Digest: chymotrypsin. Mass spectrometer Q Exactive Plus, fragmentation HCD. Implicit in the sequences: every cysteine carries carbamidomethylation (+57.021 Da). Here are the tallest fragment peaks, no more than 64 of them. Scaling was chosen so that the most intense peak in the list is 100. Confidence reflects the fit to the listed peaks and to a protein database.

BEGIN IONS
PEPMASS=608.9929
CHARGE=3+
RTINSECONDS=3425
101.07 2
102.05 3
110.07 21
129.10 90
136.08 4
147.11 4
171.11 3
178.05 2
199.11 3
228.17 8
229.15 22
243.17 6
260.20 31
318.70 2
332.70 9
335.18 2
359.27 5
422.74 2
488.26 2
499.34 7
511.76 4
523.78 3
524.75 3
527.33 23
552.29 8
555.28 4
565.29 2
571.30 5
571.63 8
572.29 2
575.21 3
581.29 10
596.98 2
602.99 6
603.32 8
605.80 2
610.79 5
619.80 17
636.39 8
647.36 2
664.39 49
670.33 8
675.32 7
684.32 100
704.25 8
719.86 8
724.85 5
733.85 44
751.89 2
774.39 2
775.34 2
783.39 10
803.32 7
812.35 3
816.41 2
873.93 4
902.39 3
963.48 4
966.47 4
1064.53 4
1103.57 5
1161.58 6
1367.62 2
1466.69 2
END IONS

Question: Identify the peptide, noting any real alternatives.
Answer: RTVGIHPTCSEEVVKL
Assignment confidence: 99%

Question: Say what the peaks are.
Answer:
m/z 102.05: immonium E
m/z 110.07: immonium H
m/z 171.11: internal GI
m/z 199.11: internal PT
m/z 228.17: internal VK
m/z 243.17: y2-NH3
m/z 260.20: y2
m/z 332.70: b6++
m/z 359.27: y3
m/z 422.74: b8-H2O++
m/z 499.34: a5
m/z 511.76: b9++
m/z 527.33: b5
m/z 555.28: b10++
m/z 572.29: y10-H2O++
m/z 575.21: internal PTCSE
m/z 581.29: y10++
m/z 602.99: precursor-H2O+++
m/z 603.32: precursor-NH3+++
m/z 610.79: b11-H2O++
m/z 619.80: b11++
m/z 636.39: a6
m/z 647.36: b6-NH3
m/z 664.39: b6
m/z 675.32: b12-H2O++
m/z 684.32: b12++
m/z 704.25: internal PTCSEE
m/z 724.85: b13-H2O++
m/z 733.85: b13++
m/z 774.39: b14-H2O++
m/z 783.39: b14++
m/z 963.48: y8
m/z 1064.53: y9
m/z 1161.58: y10
m/z 1367.62: b12
m/z 1466.69: b13

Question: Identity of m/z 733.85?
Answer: For m/z 733.85, the assignment is b13++: the first 13 residues (RTVGIHPTCSEEV), charge 2+.